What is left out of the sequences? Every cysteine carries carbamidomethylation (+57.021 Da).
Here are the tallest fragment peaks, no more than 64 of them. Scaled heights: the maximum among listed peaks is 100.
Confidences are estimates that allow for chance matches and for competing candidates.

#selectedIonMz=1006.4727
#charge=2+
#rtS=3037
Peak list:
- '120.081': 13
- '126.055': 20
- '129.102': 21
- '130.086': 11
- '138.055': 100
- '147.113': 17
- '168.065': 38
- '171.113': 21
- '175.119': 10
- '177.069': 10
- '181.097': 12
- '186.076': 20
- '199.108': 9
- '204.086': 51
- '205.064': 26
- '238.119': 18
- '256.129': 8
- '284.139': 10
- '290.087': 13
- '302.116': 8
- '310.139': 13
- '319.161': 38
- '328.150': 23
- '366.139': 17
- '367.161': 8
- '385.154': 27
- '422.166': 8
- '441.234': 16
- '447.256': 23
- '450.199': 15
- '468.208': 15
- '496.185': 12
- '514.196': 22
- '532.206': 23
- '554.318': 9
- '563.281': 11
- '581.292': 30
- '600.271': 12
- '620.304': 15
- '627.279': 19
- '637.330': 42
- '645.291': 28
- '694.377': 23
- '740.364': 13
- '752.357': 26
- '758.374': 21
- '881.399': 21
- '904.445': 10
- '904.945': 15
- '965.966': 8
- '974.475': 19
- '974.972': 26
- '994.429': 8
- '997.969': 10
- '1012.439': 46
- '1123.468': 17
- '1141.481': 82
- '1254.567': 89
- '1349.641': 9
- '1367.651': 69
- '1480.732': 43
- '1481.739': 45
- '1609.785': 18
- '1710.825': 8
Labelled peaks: 147.113 [y1], 319.161 [y3], 447.256 [y4], 637.330 [y5], 752.357 [y6], 881.399 [y7], 1012.439 [y8], 1141.481 [y9], 1254.567 [y10], 1367.651 [y11], 1480.732 [y12], 1609.785 [y13], 1710.825 [y14], 904.445 [y15²⁺], 205.064 [b2], 302.116 [b3], 532.206 [b5], 645.291 [b6], 758.374 [b7], 129.102 [y1-H2O], 130.086 [y1-NH3], 620.304 [y5-NH3], 994.429 [y8-H2O], 1123.468 [y9-H2O], 1349.641 [y11-H2O], 238.119 [b3-CH4SO], 385.154 [b4-H2O], 468.208 [b5-CH4SO], 514.196 [b5-H2O], 581.292 [b6-CH4SO], 627.279 [b6-H2O], 694.377 [b7-CH4SO], 740.364 [b7-H2O], 177.069 [a2], 974.475 [prec-CH4SO²⁺], 171.113 [PT-CO internal], 181.097 [PT-H2O internal], 199.108 [PT internal], 256.129 [GPT internal], 310.139 [PTE-H2O internal], 328.150 [PTE internal], 441.234 [PTEL internal], 554.318 [PTELL internal], 904.945 [y15²⁺ isotope], 974.972 [prec-CH4SO²⁺ isotope], 1481.739 [y12 isotope]
Interpretation: M(ox)GPTELLIEMEDW(kyn)KGDK
P(correct): 90%
Theoretical neutral mass: 2010.9278 Da
Mass error: +1.5 ppm
Protein's organism: Mus musculus
Order taken from the database: M1-G2, G15-D16

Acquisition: The sample originates from Mus musculus. Sample conditions: material: blood plasma. enzyme=trypsin. The experiment used HCD for fragmentation.